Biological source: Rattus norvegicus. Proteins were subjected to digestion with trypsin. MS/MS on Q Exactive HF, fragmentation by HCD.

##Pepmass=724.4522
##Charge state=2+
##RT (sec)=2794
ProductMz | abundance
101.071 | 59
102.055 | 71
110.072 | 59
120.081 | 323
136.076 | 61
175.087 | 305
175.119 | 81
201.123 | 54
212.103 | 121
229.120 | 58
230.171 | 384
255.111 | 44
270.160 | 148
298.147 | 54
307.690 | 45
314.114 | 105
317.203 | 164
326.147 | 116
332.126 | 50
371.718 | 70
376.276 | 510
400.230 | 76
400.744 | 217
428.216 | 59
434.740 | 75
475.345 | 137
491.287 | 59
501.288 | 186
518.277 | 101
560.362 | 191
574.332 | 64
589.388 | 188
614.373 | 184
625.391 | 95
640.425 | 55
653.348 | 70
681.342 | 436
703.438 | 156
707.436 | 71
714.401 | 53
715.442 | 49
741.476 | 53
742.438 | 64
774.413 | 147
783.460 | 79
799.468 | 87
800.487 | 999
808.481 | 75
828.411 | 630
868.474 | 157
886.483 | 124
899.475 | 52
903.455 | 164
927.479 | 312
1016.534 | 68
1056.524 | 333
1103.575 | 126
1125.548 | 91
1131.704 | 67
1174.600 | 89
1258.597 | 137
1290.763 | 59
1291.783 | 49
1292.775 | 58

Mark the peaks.
376.276: y1 | 560.362: y3 | 707.436: y4 | 808.481: y5 | 1131.704: y8 | 317.203: b1 | 640.425: b4 | 741.476: b5 | 715.442: precursor-H2O^2 | 120.081: immonium F | 230.171: intact tag

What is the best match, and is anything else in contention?
(tmt)-SPLLTFPSK(tmt)
P(correct): 99%

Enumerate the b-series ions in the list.
b1, b4 and b5.

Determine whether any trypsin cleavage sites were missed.
No.